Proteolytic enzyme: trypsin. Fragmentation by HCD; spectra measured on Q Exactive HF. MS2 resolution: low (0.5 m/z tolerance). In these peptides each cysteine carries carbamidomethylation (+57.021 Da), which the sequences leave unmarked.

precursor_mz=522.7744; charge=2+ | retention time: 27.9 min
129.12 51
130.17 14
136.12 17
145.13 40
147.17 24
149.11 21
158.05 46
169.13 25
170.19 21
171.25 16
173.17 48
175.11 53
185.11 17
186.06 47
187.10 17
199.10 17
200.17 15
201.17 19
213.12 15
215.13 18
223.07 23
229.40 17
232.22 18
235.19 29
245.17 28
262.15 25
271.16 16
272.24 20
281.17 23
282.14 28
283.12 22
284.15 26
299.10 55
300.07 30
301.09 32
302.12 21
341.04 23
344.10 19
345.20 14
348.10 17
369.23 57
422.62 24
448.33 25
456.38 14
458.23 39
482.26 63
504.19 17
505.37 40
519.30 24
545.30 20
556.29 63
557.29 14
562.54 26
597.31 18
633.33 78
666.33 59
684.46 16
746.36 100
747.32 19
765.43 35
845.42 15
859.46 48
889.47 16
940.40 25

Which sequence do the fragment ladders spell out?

The precursor m/z of 522.7744 at charge 2+ translates to a neutral mass of 1043.534 Da.

Here is the y series, read from the C-terminus and starting from water plus a proton (19.018):
y1 175.11: +156.09 = R
y2 262.15: +87.04 = S
y? 448.33: +186.18 = maybe W, or A + D, or E + G, or S + V; order not shown
y? 519.30: +70.97 = A
y? 633.33: +114.03 = N
y? 746.36: +113.03 = L/I
y? 859.46: +113.10 = L/I
Remaining mass between the last y ion and MH+: 185.08 = maybe A + N, or G + K/Q; order not shown

b series, read from the N-terminus, starting from a proton (1.007):
b2 186.06: +185.05 = maybe A + N, or G + K/Q; order not shown
b3 299.10: +113.04 = L/I
b? 597.31: +298.21 = an open gap

The steps fix [185.05 Da]LLNA[186.18 Da]SR, where a mass stands for residues that they leave open. Read L as L or I.

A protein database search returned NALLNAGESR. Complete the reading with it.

185.05 = NA (calculated 185.080)
186.18 = GE (calculated 186.064)
The whole peptide comes to 1043.536 Da, against 1043.534 measured.

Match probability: 99%
Interpreted peaks:
ion	m/z
y7	746.36
y6	633.33
b3	299.10
y1	175.11
y8	859.46
b2	186.06
a2	158.05
b8-H2O	765.43
b3-NH3	282.14
y2	262.15
y4	448.33
b2-NH3	169.13
y5	519.30
b3-H2O	281.17
y7 M+1	747.32
b6	597.31
a3	271.16